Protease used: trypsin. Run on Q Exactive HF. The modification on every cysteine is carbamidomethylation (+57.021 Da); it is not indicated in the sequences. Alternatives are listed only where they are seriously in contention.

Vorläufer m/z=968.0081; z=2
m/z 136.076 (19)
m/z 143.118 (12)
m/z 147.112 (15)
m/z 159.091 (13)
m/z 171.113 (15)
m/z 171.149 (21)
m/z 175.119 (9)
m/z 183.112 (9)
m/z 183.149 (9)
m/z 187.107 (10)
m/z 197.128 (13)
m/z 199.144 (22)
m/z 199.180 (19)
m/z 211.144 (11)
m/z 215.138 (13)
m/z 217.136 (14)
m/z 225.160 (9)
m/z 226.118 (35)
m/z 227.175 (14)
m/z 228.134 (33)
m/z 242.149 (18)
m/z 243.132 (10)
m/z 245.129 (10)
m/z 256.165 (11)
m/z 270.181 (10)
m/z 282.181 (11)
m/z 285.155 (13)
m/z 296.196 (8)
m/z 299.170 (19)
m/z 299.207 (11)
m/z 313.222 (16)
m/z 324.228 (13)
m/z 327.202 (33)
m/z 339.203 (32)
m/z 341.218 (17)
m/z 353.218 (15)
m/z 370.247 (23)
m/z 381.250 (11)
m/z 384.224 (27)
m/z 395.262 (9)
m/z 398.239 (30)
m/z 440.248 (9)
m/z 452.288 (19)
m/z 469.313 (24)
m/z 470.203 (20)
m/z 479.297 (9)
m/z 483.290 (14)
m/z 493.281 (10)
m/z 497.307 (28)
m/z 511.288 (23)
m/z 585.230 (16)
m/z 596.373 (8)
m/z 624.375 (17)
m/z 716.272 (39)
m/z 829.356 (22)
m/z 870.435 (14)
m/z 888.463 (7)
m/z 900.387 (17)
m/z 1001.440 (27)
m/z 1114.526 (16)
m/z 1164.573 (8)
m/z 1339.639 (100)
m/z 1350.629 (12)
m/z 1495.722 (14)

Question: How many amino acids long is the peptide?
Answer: Length: 18 residues.

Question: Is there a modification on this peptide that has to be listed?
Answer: No, none.

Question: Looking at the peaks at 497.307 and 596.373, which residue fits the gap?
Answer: It works out to 99.066, which fits valine (V) (residue mass 99.068).

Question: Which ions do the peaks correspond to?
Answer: y1 +K (147.11), y3 +CY (470.20), y4 +D (585.23), y5 +M (716.27), y6 +I (829.36), y7 +A (900.39), y8 +T (1001.44), y9 +I (1114.53), y11 +PQ (1339.64), y13 +GV (1495.72), b2 +VV (199.14), b3 +A (270.18), b4 +G (327.20), b6 +IG (497.31), b7 +V (596.37), b6-H2O (479.30), a2 (171.15), a4 (299.21), a6 (469.31), int(VAG) (228.13), int(AGI) (242.15), int(AGIG) (299.17), int(PQI) (339.20), int(VAGI) (341.22), int(PQIT) (440.25), int(PQITA) (511.29), Y immonium (136.08)

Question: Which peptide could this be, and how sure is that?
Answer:
  VVAGIGVPQITAIMDCYK 99%

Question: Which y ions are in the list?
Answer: y1, y3, y4, y5, y6, y7, y8, y9, y11 and y13.

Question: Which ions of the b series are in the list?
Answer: b2, b3, b4, b6 and b7.

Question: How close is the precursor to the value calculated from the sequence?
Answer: Theory gives m/z 968.0075; the error is then +0.6 ppm.